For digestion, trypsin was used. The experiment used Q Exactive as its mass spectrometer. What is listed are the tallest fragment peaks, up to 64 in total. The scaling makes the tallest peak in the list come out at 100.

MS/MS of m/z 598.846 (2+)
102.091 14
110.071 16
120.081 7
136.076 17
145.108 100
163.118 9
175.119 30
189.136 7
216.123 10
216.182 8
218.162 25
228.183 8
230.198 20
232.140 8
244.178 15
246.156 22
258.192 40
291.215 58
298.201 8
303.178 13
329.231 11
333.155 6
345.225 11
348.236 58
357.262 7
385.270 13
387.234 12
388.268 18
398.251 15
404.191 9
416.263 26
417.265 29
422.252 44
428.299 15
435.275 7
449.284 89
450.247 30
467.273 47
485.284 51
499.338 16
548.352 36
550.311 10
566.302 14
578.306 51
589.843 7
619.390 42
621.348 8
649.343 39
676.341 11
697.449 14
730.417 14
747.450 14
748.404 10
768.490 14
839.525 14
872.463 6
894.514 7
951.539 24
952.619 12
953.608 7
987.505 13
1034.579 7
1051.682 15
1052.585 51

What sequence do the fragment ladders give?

In neutral form, the 2+ precursor at m/z 598.846 has a mass of 1195.677 Da.

The y-ion series, read from the C-terminus, with a start of 19.018 (water plus a proton):
y1 291.215: +272.197 = K(+144.10)
y2 348.236: +57.021 = G
y3 449.284: +101.048 = T
y4 548.352: +99.068 = V
y5 619.390: +71.038 = A
y6 747.450: +128.060 = Q
y7 894.514: +147.064 = F
y8 951.539: +57.025 = G
Gap from the last y ion to MH+: 245.15 = T with the terminal +144.10

b ladder (N-terminus first), start = proton (1.007):
b1 246.156: +245.149 = T with the terminal +144.10
b2 303.178: +57.022 = G
b3 450.247: +147.069 = F
b4 578.306: +128.059 = Q
b5 649.343: +71.037 = A
b6 748.404: +99.061 = V
Remaining mass between the last b ion and MH+ - H2O: 430.27 = residues left unassigned

The peptide assignment is [iTRAQ4plex]-TGFQAVTGK[iTRAQ4plex], for which the calculated mass is 1195.680 Da.

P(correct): 99%
Interpreted peaks: 145.11 = whole tag | 449.28 = y_3+ | 291.22 = y_1+ | 348.24 = y_2+ | 578.31 = b_4+ | 422.25 = a_3+ | 619.39 = y_5+ | 649.34 = b_5+ | 548.35 = y_4+ | 450.25 = b_3+ | 218.16 = a_1+ | 951.54 = y_8+ | 246.16 = b_1+ | 730.42 = y_6-NH3+ | 747.45 = y_6+ | 303.18 = b_2+ | 550.31 = a_4+ | 748.40 = b_6+ | 404.19 = GFQA internal | 621.35 = a_5+ | 894.51 = y_7+ | 589.84 = parent-H2O++ | 120.08 = F immonium | 333.16 = GFQ internal